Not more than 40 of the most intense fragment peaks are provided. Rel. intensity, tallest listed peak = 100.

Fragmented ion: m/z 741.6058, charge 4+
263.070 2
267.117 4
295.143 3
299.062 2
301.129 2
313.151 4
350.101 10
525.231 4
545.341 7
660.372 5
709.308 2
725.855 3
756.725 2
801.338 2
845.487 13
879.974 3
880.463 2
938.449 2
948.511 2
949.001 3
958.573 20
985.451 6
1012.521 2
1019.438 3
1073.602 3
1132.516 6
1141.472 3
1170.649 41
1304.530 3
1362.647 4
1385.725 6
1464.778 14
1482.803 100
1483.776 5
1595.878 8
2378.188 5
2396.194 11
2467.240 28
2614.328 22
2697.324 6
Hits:
* SDM(+15.99)FAENAWHYIPGGTPDLGKDKIER: confident, 99%
Modifications: oxidation on M3
Molecular formula: C131H195N35O42S
Precursor mass error: +0.7 ppm
Explained intensity: 85%
Stretches of unproven order: S1-M3, E6-W9, G14-T16, G20-K21, K23-R26
Explained peaks:
1482.803	y14
1170.649	y10
2467.240	y22
2614.328	y23
958.573	y8
1464.778	y14-H2O
845.487	y7
2396.194	y21
350.101	b3
1595.878	y15
545.341	y4
1385.725	y13
2378.188	y21-H2O
660.372	y5
313.151	PGGT internal
525.231	PGGTPD internal
1073.602	y9
1141.472	b10-CH4SO
1304.530	b11-CH4SO
879.974	y16++
263.070	DM(+15.99) internal
948.511	y17++
301.129	HY internal

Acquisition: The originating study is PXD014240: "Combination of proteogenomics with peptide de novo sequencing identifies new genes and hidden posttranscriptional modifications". Taxon: Sordaria macrospora. Recorded for this sample: strain: R19027 (wild type); genotype: wild type; genome: PRJNA391581; material: mycelium; time: 7 days; medium: BMM liquid medium; method: trypsin digestion, pH 8. The proteins underwent trypsin digestion.